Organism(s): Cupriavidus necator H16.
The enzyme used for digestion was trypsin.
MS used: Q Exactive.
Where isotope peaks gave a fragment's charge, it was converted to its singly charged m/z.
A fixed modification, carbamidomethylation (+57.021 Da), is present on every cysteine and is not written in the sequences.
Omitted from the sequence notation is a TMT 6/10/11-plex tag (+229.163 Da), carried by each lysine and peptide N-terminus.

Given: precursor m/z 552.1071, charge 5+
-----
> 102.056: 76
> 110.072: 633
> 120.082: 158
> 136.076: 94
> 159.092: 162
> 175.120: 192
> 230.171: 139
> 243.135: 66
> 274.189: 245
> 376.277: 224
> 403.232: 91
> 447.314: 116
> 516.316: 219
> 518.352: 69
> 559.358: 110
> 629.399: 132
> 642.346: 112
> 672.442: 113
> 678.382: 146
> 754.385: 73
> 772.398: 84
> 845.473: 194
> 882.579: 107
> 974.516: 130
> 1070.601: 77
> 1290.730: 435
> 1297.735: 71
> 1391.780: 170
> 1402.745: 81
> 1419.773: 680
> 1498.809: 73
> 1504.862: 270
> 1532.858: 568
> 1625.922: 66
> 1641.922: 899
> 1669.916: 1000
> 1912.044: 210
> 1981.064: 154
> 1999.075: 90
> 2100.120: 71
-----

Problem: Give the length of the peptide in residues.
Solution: A total of 21 residues.

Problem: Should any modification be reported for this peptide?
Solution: No modification to report.

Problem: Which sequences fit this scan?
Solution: WPRPVRPGDELHIESEILEVR, probability 99%

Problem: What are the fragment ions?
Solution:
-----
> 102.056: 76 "imm E"
> 110.072: 633 "imm H"
> 120.082: 158 "unassigned"
> 136.076: 94 "unassigned"
> 159.092: 162 "imm W"
> 175.120: 192 "y1"
> 230.171: 139 "tag ion"
> 243.135: 66 "internal EL"
> 274.189: 245 "y2"
> 376.277: 224 "unassigned"
> 403.232: 91 "y3"
> 447.314: 116 "unassigned"
> 516.316: 219 "y4"
> 518.352: 69 "unassigned"
> 559.358: 110 "unassigned"
> 629.399: 132 "y5"
> 642.346: 112 "unassigned"
> 672.442: 113 "unassigned"
> 678.382: 146 "unassigned"
> 754.385: 73 "unassigned"
> 772.398: 84 "unassigned"
> 845.473: 194 "y7"
> 882.579: 107 "unassigned"
> 974.516: 130 "y8"
> 1070.601: 77 "unassigned"
> 1290.730: 435 "b9"
> 1297.735: 71 "unassigned"
> 1391.780: 170 "a10"
> 1402.745: 81 "b10-NH3"
> 1419.773: 680 "b10"
> 1498.809: 73 "unassigned"
> 1504.862: 270 "a11"
> 1532.858: 568 "b11"
> 1625.922: 66 "unassigned"
> 1641.922: 899 "a12"
> 1669.916: 1000 "b12"
> 1912.044: 210 "b14"
> 1981.064: 154 "b15-H2O"
> 1999.075: 90 "b15"
> 2100.120: 71 "unassigned"
-----

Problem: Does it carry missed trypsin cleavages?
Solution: No, none.

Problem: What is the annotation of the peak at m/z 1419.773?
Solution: m/z 1419.773 represents b10, namely the first 10 residues (WPRPVRPGDE), charge 1+.

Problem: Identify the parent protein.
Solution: MaoC family dehydratase (H16_A1714, Q0K0C2), residues 90 to 110.